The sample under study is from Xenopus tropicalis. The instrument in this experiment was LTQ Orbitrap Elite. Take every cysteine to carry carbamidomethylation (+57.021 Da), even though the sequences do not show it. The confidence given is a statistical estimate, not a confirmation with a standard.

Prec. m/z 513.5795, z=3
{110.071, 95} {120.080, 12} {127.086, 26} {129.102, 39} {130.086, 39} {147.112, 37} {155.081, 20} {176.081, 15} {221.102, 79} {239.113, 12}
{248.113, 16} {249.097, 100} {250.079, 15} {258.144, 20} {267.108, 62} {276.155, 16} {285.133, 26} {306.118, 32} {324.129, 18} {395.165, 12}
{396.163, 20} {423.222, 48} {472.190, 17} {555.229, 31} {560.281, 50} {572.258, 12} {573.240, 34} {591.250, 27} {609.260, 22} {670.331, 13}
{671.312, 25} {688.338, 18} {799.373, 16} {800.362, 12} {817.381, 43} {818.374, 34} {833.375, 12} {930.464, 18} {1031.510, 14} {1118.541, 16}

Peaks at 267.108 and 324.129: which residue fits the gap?
The gap amounts to 57.021; the matching residue is glycine (G) at residue mass 57.021.

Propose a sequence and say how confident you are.
Q[Deamidated]HGPSTLEQHFEK
Reliability: 0.99

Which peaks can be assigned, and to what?
110.071 imm. H; 120.080 imm. F; 127.086 int GP-CO; 129.102 y1-H2O; 130.086 y1-NH3; 147.112 y1; 155.081 int GP; 239.113 a2; 249.097 b2-H2O; 250.079 b2-NH3; 258.144 y2-H2O; 267.108 b2; 276.155 y2; 285.133 int HF; 306.118 b3-H2O; 324.129 b3; 395.165 int EQH; 423.222 y3; 560.281 y4; 591.250 b6-H2O; 609.260 b6; 670.331 y5-H2O; 671.312 y5-NH3; 688.338 y5; 799.373 y6-H2O; 800.362 y6-NH3; 817.381 y6; 818.374 y6 iso1; 833.375 b8-H2O; 930.464 y7; 1031.510 y8; 1118.541 y9

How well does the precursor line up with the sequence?
The error is +0.4 ppm, given a calculated m/z of 513.5793.

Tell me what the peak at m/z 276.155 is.
That's y2 at m/z 276.155, in other words the last 2 residues (EK), charge 1+.

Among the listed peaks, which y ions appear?
y1, y2, y3, y4, y5, y6, y7, y8 and y9.